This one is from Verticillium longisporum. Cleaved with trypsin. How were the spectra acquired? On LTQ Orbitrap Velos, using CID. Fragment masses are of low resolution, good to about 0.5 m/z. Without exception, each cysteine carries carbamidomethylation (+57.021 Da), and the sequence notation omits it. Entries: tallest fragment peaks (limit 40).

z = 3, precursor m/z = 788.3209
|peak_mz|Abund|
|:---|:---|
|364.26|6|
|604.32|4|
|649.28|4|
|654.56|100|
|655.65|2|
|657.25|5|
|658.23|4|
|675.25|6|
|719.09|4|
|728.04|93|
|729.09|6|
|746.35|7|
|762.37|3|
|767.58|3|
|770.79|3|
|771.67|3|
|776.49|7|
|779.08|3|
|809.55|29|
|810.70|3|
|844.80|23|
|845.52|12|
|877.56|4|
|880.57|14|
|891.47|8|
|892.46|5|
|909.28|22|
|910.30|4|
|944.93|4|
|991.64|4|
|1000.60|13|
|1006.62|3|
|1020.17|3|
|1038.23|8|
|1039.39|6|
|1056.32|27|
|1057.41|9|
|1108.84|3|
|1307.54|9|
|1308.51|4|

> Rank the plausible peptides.
SDGTNEAAYM[Oxidation]PGM[Oxidation]EDLDGIGCK
Confidence: near certain

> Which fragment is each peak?
y(12)(2+) at 654.56, y(13)(2+) at 728.04, y(14)(2+) at 809.55, b(10) at 1056.32, y(15)(2+) at 844.80, b(9) at 909.28, y(16)(2+) at 880.57, b(19)(2+) at 1000.60, b(10) 13C at 1057.41, y(12) at 1307.54, b(9)-H2O at 891.47, b(8) at 746.35, b(7) at 675.25, y(3) at 364.26, b(7)-H2O at 657.25, b(9)-H2O 13C at 892.46, y(6) at 649.28, b(6) at 604.32, y(17)(2+) at 944.93, y(12) 13C at 1308.51, b(9) 13C at 910.30, y(8) at 877.56, y(9) at 1006.62, b(21)(2+) at 1108.84, y(7) at 762.37

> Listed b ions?
b6, b7, b8, b9, b10, b19 and b21.